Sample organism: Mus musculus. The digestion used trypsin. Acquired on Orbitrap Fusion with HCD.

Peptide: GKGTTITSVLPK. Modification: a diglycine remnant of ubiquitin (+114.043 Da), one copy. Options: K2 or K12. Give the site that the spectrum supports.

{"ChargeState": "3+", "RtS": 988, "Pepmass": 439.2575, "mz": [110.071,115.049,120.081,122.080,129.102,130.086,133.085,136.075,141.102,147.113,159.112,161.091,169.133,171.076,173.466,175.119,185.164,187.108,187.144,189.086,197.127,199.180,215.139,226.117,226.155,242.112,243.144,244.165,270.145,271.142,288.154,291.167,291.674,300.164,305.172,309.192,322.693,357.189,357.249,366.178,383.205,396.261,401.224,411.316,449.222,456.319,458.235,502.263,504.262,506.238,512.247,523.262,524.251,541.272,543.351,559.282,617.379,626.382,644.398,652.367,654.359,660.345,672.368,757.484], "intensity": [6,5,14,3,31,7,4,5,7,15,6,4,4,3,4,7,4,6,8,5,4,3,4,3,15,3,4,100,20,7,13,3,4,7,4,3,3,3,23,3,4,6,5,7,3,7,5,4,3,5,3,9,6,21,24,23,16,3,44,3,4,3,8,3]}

Supporting ion data: y2 at 244.165, y5 at 543.351 and y6 at 644.398. Fit: K2, not K12. K2 bears the modification, and the peptide is GK(gg)GTTITSVLPK.

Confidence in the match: 99%
Peak assignments:
- y1-H2O, 129.10
- y1-NH3, 130.09
- y1, 147.11
- int SV-CO, 159.11
- int TS-CO, 161.09
- int TS-H2O, 171.08
- int SV, 187.11
- int TI-CO, 187.14
- int TS, 189.09
- int TI-H2O, 197.13
- int TI, 215.14
- y2-H2O, 226.16
- y2, 244.17
- int TSV-H2O, 270.15
- b5-H2O^2+, 271.14
- int TSV, 288.15
- b2, 300.16
- b3, 357.19
- y3, 357.25
- y4, 456.32
- b4, 458.24
- int K(gg)GTT, 502.26
- b5-H2O, 541.27
- y5, 543.35
- b5, 559.28
- y6-H2O, 626.38
- y6, 644.40
- b6-H2O, 654.36
- b6, 672.37
- y7, 757.48